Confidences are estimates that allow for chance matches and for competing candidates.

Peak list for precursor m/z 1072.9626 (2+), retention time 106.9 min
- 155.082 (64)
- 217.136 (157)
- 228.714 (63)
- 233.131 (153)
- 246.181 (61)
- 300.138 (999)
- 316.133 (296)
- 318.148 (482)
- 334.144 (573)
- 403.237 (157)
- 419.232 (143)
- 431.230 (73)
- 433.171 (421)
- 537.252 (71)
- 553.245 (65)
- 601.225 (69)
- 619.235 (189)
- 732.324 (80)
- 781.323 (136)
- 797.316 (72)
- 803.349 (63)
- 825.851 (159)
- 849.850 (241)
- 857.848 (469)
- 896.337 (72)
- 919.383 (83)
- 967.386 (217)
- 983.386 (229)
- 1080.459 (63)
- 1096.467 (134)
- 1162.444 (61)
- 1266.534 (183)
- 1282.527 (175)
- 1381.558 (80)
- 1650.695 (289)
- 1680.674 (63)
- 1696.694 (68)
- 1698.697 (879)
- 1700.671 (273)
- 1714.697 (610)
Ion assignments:
y2: 246.181
y4: 537.252
y6: 781.323
y8: 967.386
y9: 1080.459
y11: 1266.534
y12: 1381.558
y15: 1698.697
y15 2+: 849.850
b3: 334.144
y15-H2O: 1680.674
b3-H2O: 316.133
internal-IPGY: 431.230
internal-PGYD: 433.171
internal-PGYDGE: 619.235
Best hit: VSM(+15.99)IPGYDGEIADEDMC(+57.02)VK - 0.40; else VSMIP(+15.99)GYDGEIADEDMC(+57.02)VK - 0.35; else VSMIPGYDGEIADEDM(+15.99)C(+57.02)VK - 0.25
Too few site-determining ions to place the modification firmly.
Taxon: Caenorhabditis elegans

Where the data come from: The sample under study is from Caenorhabditis elegans. The sample: material: whole animals, neuronal proteins labelled by TurboID; genotype: pan-neuronal pkc-1(A160E) gain of function; pan-neuronal TurboID; time: young adult; extract: streptavidin-enriched proteins, total peptides. The proteins were cleaved with trypsin. Instrument used: Q Exactive HF. Fragmentation used: HCD.